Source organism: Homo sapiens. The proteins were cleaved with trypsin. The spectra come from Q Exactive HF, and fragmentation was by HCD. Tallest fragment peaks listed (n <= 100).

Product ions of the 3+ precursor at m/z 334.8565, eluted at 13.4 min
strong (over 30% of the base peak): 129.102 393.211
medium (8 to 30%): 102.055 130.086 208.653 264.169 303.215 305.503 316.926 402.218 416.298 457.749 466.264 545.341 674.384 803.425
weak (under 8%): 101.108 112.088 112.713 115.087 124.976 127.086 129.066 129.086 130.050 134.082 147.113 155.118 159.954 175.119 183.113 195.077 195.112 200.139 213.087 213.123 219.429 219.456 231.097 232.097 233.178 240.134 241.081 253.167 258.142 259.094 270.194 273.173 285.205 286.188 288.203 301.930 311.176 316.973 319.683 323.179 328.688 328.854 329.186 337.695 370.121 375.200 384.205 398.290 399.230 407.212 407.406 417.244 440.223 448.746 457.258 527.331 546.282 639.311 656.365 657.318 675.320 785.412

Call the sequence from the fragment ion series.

Taking the precursor at m/z 334.8565 with its charge of 3+, we get a neutral mass of 1001.548 Da.

We read the y series from the C-terminus, starting from water plus a proton (19.018):
y1 147.113: +128.095 = K
y2 303.215: +156.102 = R
y3 416.298: +113.083 = L/I
y4 545.341: +129.043 = E
y5 674.384: +129.043 = E
y6 803.425: +129.041 = E
Gap from the last y ion to MH+: 199.13 = a gap consistent with A + K

b series, read from the N-terminus, beginning at a proton (1.007):
b2 200.139: +199.132 = a gap consistent with A + K
b3 329.186: +129.047 = E

The steps fix <199.132>EEELRK, where a mass stands for residues that they leave open. Each L may be isoleucine.

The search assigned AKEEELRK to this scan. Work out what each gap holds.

AK accounts for the 199.132 gap (calc. 199.132).
The whole peptide comes to 1001.551 Da, against 1001.548 measured.

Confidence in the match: confident, 99%
Identified fragments: 101.108 is immonium K; 102.055 is immonium E; 112.088 is immonium R-NH3; 129.102 is y1-H2O+; 130.086 is y1-NH3+; 147.113 is y1+; 183.113 is b2-NH3+; 200.139 is b2+; 208.653 is y3++; 231.097 is int(EE-CO); 241.081 is int(EE-H2O); 259.094 is int(EE); 264.169 is y4-H2O++; 270.194 is int(LR); 273.173 is y4++; 285.205 is y2-H2O+; 286.188 is y2-NH3+; 303.215 is y2+; 311.176 is y7+++; 328.688 is y5-H2O++; 328.854 is parent-H2O+++; 329.186 is b3+; 337.695 is y5++; 393.211 is y6-H2O++; 398.290 is y3-H2O+; 402.218 is y6++; 416.298 is y3+; 457.258 is y7-H2O++; 457.749 is y7-NH3++; 466.264 is y7++; 527.331 is y4-H2O+; 545.341 is y4+; 674.384 is y5+; 785.412 is y6-H2O+; 803.425 is y6+